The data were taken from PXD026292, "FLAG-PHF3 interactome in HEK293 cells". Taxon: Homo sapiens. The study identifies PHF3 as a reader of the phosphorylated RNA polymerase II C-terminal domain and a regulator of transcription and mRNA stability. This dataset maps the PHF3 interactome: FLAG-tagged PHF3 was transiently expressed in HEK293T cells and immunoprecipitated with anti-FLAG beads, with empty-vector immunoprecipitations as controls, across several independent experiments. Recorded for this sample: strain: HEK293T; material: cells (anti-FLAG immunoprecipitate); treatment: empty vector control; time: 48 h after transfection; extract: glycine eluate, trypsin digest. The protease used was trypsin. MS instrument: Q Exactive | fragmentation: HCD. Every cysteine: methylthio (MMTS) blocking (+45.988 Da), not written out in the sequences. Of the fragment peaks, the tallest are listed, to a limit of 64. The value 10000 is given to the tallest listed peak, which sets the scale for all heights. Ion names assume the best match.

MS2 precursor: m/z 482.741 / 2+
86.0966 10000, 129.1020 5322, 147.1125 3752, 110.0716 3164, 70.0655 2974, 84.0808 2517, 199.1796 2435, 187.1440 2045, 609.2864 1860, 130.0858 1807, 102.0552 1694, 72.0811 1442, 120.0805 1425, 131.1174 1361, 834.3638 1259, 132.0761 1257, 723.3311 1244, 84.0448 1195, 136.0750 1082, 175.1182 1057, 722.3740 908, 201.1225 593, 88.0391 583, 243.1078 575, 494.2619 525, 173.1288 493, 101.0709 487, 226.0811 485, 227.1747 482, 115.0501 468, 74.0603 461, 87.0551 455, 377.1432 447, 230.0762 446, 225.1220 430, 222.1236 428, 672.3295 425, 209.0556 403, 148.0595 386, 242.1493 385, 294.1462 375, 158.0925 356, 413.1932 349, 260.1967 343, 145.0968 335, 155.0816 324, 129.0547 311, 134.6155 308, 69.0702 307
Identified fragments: y1 +K = 147.1125; y2 +L = 260.1967; y4 +M(+15.99)S = 494.2619; y5 +D = 609.2864; y6 +I = 722.3740; b2 +NQ = 243.1078; y1-H2O = 129.1020; y1-NH3 = 130.0858; b2-NH3 = 226.0811; a1 = 87.0551; imm Q-NH3 = 84.0448; imm K-NH3 = 84.0808; imm L/I = 86.0966; imm D = 88.0391; imm Q = 101.0709
Peptide call: NQIDM(+15.99)SLK
Match probability: 0.95
PTMs: oxidation on M5
Formula: C39H69N11O15S
Calculated monoisotopic mass: 963.4695 Da
Bonds covered: 5 of 7
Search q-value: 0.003
From protein: Glomulin (GLMN, Q92990)
Residues: 426-433
Species: Homo sapiens
Neutral mass: 963.467 Da
Stretches of unproven order: N1-Q2, M5-S6